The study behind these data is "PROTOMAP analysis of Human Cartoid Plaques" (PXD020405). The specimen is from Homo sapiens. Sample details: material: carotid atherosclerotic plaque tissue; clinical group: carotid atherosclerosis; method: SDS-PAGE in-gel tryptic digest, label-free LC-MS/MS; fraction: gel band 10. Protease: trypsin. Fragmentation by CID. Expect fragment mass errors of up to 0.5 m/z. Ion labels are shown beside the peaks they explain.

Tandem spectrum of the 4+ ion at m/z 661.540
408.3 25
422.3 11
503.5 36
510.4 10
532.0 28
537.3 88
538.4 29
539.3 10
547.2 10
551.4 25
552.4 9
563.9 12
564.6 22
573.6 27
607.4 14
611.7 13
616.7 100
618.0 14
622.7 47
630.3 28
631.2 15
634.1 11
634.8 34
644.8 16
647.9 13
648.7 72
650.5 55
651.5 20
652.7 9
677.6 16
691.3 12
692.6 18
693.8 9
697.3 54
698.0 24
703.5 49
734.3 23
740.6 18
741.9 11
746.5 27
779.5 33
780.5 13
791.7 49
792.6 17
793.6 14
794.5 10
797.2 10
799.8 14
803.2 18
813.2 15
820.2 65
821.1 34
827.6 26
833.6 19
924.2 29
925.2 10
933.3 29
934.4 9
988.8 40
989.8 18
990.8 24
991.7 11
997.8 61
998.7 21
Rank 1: unidentified
Measured neutral mass: 2642.131 Da